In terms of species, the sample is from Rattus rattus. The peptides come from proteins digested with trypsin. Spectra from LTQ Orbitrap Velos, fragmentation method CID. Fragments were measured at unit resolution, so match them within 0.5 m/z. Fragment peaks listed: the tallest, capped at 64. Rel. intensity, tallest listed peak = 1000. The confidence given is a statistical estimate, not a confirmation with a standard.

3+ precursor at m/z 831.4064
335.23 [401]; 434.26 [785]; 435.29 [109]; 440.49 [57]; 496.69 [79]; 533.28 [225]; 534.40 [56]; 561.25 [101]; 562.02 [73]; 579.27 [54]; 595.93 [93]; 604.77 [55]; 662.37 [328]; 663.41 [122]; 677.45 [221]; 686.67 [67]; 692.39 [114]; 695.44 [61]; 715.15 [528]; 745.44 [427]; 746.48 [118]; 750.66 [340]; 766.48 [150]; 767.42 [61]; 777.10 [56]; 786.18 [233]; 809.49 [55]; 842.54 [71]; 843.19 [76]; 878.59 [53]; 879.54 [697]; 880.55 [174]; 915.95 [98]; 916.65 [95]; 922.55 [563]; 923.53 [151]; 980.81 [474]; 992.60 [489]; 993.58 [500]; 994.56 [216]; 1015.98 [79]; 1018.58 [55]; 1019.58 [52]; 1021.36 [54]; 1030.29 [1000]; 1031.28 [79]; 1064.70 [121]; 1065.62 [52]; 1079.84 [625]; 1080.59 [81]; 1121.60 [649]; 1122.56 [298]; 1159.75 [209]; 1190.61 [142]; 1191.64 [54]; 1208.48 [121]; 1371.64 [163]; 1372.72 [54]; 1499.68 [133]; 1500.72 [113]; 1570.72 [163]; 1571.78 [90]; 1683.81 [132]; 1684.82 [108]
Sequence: (itraq8)-ENM(ox)AIIESYGAALM(ox)EVVC(cam)R
Conf.: very high
Explained intensity: 79%
Cleavages seen: 13 of 18
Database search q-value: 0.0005
Source protein: Nucleoporin 205 (Nup205, A0A8I5ZJ67)
Neutral mass: 2491.197 Da
Residues whose order the peaks leave open: E1-M3, E7-Y9
Peak labels: 1030.29 = b16++ or y18++ | 434.26 = y3 or b1 | 879.54 = b5 | 1121.60 = y10 or b7 | 1079.84 = b17++ | 922.55 = y7 | 715.15 = b10++ | 993.58 = y8 | 992.60 = b6 | 980.81 = b15++ | 335.23 = y2 | 750.66 = b11++ | 662.37 = y5 | 786.18 = b12++ | 533.28 = y4 | 994.56 = y8 13C | 1159.75 = b18++ | 880.55 = b5 13C | 1371.64 = y12 or b9 | 1570.72 = b12 | 923.53 = y7 13C | 766.48 = b4 | 1190.61 = b8-H2O | 1499.68 = b11 | 1683.81 = b13 | 663.41 = y5 13C | 1064.70 = y9 | 1684.82 = b13 13C | 561.25 = y10++ | 915.95 = b14++ | 1571.78 = b12 13C | 842.54 = b13++ | 767.42 = b4 13C | 695.44 = b3 | 534.40 = y4 13C | 777.10 = b12-H2O++ | 809.49 = y6 | 1065.62 = y9 13C